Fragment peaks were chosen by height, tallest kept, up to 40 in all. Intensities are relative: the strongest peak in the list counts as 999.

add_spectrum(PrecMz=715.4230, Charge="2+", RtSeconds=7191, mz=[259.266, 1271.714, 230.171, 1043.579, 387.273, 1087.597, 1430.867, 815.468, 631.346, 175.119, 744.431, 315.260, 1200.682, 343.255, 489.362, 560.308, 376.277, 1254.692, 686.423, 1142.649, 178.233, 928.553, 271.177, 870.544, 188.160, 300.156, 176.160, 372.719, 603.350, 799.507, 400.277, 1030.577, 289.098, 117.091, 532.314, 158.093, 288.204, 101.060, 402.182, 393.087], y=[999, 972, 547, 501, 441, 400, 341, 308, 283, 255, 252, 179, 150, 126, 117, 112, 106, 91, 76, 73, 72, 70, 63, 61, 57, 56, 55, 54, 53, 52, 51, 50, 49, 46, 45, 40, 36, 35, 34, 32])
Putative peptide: [TMT6plex]-IGC[Carbamidomethyl]AIAIDVLR
Est. probability: 99%
Also possible: none
Modifications: a TMT 6/10/11-plex tag on the N-terminus and carbamidomethylation on C3 | Error: -0.8 ppm | Share of listed intensity explained: 57% | Protein match: Putative aminopeptidase YsdC (ysdC, P94521) | Organism: Bacillus subtilis | Observed mass: 1428.831 Da
Matched peaks: 158.09: y1-17, 175.12: y1, 230.17: whole tag, 271.18: y2-17, 288.20: y2, 289.10: internal-GC[Carbamidomethyl]A, 300.16: internal-AID, 315.26: a1, 343.26: b1, 387.27: y3, 400.28: b2, 402.18: internal-GC[Carbamidomethyl]AI, 532.31: a3, 560.31: b3, 603.35: a4, 631.35: b4, 686.42: y6, 744.43: b5, 799.51: y7, 815.47: b6, 870.54: y8, 928.55: b7, 1030.58: y9, 1043.58: b8, 1087.60: y10, 1142.65: b9

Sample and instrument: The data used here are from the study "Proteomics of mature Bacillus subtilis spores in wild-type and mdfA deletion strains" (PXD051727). Sample source (organism): Bacillus subtilis PY79. Experimental condition: strain: PY79; material: mature spores; extract: high pH reversed-phase peptide fraction; fraction: 6. Enzyme used for proteolysis: trypsin. The data come from Orbitrap Fusion.